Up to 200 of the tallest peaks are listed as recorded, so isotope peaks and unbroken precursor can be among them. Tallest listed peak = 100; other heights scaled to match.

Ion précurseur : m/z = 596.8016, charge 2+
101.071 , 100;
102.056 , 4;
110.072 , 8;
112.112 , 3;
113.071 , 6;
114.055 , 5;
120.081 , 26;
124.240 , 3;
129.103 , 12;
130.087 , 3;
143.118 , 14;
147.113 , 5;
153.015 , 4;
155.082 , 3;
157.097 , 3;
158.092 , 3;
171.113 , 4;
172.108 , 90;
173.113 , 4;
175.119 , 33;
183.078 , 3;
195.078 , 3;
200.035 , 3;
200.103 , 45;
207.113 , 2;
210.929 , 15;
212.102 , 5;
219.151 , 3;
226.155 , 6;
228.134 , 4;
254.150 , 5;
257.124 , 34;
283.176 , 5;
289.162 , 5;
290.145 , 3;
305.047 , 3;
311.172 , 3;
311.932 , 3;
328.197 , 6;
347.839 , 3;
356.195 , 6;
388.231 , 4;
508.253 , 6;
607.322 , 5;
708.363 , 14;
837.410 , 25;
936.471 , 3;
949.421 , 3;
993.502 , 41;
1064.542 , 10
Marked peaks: {"175.119": "y1", "290.145": "y2", "508.253": "y4", "607.322": "y5", "708.363": "y6", "837.410": "y7", "936.471": "y8", "993.502": "y9", "1064.542": "y10", "200.103": "b2", "257.124": "b3", "356.195": "b4", "158.092": "y1-NH3", "101.071": "a1", "172.108": "a2", "328.197": "a4", "129.103": "internal GV-CO", "143.118": "internal VA-CO", "157.097": "internal GV", "171.113": "internal VA", "228.134": "internal AGV", "102.056": "E immonium", "120.081": "F immonium", "173.113": "a2 M+1"}
Ranked matches:
  (cam)-AAGVETVAFDR [0.80]
  something unlisted [0.20]
Neutral mass: 1191.589 Da

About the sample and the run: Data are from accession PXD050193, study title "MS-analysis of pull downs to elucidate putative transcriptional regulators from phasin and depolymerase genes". The sample was prepared from Cupriavidus necator H16. Experimental condition: strain: Re2058/pCB113 (derived from H16); material: promoter pull-down eluate from crude protein extract; medium: mineral salts medium with canola oil and urea; treatment: promoter DNA pull-down. Proteins were cut into peptides with trypsin. Data were collected on Q Exactive HF. Where isotope peaks gave a fragment's charge, it was converted to its singly charged m/z.